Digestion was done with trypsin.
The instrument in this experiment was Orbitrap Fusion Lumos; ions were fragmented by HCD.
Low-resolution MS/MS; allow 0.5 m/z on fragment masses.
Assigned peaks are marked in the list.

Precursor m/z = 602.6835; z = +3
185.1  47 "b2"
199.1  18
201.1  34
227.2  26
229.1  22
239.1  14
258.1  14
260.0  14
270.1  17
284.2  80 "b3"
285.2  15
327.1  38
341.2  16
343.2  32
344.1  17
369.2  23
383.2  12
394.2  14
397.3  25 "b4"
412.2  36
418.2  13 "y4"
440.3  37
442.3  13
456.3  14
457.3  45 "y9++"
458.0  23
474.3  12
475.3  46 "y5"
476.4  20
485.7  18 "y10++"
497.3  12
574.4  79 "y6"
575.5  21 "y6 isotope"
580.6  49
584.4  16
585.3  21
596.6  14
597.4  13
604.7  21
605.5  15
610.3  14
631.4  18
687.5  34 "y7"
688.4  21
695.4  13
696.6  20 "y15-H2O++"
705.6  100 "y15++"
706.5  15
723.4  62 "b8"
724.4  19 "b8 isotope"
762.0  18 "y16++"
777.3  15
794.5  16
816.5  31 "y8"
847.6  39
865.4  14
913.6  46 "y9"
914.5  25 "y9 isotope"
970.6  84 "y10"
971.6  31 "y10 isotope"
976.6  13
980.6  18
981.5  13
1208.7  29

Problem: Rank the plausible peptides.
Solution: IAVIPGDGIGPEIVGASIK [near certain]

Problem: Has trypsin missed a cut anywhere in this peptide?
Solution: The peptide contains none.

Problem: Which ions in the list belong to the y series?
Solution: y4, y5, y6, y7, y8, y9, y10, y15 and y16.